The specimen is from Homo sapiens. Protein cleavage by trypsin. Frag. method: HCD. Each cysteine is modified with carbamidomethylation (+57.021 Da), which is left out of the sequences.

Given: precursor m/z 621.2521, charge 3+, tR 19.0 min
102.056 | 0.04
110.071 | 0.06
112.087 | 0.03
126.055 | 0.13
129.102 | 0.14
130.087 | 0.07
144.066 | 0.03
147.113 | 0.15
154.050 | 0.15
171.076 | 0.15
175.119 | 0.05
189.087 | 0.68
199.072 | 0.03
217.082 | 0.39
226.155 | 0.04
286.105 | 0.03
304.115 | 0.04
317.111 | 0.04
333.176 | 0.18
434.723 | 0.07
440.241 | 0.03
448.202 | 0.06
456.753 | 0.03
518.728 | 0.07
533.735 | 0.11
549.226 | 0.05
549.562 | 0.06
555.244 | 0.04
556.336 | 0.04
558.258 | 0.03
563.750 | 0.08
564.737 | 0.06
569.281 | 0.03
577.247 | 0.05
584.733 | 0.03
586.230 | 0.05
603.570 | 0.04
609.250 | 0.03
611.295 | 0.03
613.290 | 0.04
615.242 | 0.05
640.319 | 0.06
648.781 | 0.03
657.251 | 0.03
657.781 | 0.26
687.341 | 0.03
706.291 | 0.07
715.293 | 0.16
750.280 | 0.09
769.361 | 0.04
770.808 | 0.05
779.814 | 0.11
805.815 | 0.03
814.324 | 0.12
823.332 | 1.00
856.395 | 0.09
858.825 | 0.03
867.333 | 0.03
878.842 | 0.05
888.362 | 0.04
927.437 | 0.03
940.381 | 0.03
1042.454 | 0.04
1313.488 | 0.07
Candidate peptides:
* SESEDGEREHEEDGEK: very strong, 99%
Mods: none
Monoisotopic mass: 1860.7246 Da
Bond coverage: 9 of 15
From protein: Receptor-type tyrosine-protein phosphatase gamma (PTPRG, P23470)
Protein positions: 586-601
Measured neutral mass: 1860.734 Da
Peak identities: y1 +K (147.113), y3 +GE (333.176), y4 +D (448.202), y5 +E (577.247), y6 +E (706.291), y11^2 (657.781), y12^2 +D (715.293), y13^2 +E (779.814), y14^2 +S (823.332), y14^3 (549.226), b2 +SE (217.082), b3 +S (304.115), y1-H2O (129.102), y1-NH3 (130.087), y11-H2O^2 (648.781), y13-H2O^2 (770.808), y14-H2O^2 (814.324), y15-H2O^2 (878.842), b2-H2O (199.072), b3-H2O (286.105), a2 (189.087), parent-H2O^3 (615.242), E immonium (102.056), H immonium (110.071), R-NH3 immonium (112.087), y14^3+i (549.562)